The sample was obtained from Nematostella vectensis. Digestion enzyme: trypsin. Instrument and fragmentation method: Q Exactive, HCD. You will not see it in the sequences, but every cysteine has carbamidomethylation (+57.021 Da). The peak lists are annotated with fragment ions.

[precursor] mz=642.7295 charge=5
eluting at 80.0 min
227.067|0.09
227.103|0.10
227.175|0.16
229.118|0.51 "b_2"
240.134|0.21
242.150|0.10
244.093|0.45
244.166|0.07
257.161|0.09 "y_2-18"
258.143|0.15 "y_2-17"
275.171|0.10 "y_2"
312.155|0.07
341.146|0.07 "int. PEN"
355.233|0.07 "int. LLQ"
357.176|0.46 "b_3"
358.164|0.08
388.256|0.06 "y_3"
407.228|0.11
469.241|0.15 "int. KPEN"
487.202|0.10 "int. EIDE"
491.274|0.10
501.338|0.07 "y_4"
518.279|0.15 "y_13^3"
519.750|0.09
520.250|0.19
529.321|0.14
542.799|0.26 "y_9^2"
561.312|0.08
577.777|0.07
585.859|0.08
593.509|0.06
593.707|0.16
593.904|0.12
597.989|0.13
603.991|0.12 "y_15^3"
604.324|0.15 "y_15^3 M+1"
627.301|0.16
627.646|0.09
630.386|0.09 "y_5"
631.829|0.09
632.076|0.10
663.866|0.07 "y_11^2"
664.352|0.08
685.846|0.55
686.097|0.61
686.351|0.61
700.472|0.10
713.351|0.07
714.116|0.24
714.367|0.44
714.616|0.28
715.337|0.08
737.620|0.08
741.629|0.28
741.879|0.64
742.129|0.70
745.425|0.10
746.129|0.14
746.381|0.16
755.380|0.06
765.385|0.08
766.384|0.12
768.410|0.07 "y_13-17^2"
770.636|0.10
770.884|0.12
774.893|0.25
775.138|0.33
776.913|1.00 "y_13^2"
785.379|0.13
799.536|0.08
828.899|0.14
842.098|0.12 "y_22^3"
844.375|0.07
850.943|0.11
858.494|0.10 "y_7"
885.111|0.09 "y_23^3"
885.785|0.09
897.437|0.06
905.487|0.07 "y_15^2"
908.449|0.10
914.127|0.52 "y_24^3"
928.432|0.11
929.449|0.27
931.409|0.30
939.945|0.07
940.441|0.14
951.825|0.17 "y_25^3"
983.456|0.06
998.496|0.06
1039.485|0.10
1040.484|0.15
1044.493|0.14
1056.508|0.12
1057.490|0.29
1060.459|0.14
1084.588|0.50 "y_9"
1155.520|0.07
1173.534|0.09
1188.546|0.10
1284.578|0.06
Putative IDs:
1. LDQISESGRDLADEKPENKPEIDELLQK [99%]
Modifications: none | Monoisotopic mass: 3208.6099 Da | Mass error: +0.4 ppm | Intensity explained: 30% | Bond coverage: 14 of 27 | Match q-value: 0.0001 | Observed mass: 3208.611 Da | Residues the ladder does not order: L1-D2, S7-D13, E14-K15, P16-E17, N18-K19, P20-E21, I22-D23, Q27-K28